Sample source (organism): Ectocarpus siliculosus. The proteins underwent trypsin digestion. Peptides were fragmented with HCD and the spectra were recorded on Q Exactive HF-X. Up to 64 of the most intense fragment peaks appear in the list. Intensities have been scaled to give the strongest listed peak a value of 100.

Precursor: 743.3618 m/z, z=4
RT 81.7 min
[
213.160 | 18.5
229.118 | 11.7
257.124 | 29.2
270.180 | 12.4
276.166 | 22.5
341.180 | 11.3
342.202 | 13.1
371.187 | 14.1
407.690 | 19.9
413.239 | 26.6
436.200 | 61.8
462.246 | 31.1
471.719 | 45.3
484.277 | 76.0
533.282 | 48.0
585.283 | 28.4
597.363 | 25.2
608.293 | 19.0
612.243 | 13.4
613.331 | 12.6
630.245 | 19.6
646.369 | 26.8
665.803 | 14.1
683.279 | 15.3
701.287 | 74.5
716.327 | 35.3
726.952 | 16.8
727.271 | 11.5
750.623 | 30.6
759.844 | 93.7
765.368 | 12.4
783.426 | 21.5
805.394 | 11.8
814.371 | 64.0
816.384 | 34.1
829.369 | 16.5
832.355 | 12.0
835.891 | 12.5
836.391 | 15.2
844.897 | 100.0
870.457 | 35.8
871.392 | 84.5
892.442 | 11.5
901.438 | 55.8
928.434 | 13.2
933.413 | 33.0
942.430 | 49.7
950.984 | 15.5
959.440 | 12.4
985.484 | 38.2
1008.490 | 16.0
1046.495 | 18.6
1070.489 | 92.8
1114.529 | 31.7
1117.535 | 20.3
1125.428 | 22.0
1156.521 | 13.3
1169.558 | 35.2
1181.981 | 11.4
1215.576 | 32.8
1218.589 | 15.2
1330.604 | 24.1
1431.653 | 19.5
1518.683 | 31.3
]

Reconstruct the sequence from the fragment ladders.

For the precursor at m/z 743.3618 in charge state 4+, the neutral mass is 2969.418 Da.

Reading from the C-terminal end, the y series starts at water plus a proton (19.018):
y2 276.166: +257.148 = maybe E + K, or R + T; order not shown
y3 462.246: +186.080 = W
y4 533.282: +71.036 = A
y5 646.369: +113.087 = L/I
y6 783.426: +137.057 = H
y7 870.457: +87.031 = S
y8 985.484: +115.027 = D
y9 1114.529: +129.045 = E
y10 1215.576: +101.047 = T
y11 1330.604: +115.028 = D
y12 1431.653: +101.049 = T
y13 1518.683: +87.030 = S
From the end of the y ladder to the whole peptide (MH+): 1451.74 = an unread stretch

b ladder, starting at 1.007 for a proton, read from the N-terminus:
b? 630.245: +629.238 = an unread stretch
b? 701.287: +71.042 = A
b? 814.371: +113.084 = L/I
b? 871.392: +57.021 = G
b? 942.430: +71.038 = A
b? 1070.489: +128.059 = Q
b? 1169.558: +99.069 = V

Between the cleavages of b 1169.558 and y 1518.683, by the precursor mass: 283.19 = an unread stretch

That gives [gap 629.238]ALGAQV[gap 283.19]STDTEDSHLAW[gap 257.148]; these steps do not settle the rest. L = Leu or Ile.

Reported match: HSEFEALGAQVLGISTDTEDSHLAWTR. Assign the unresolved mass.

629.238: HSEFE, 629.245 by calculation
283.19: LGI, 283.190 by calculation
257.148: TR, 257.149 by calculation
Whole peptide: calculated 2969.416 Da, measured 2969.418.

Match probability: 0.99
Labelled peaks:
213.160  int. VL
257.124  int. GAQ
270.180  int. VLG
276.166  y2
407.690  b7++
436.200  b8++
462.246  y3
471.719  b9++
533.282  y4
585.283  b11++
608.293  y10++
612.243  b5-H2O
630.245  b5
646.369  y5
665.803  y11++
683.279  b6-H2O
701.287  b6
716.327  y12++
759.844  y13++
783.426  y6
814.371  b7
816.384  y14++
835.891  y15-H2O++
836.391  y15-NH3++
844.897  y15++
870.457  y7
871.392  b8
892.442  y16-H2O++
901.438  y16++
942.430  b9
985.484  y8
1070.489  b10
1114.529  y9
1169.558  b11
1215.576  y10
1330.604  y11
1431.653  y12
1518.683  y13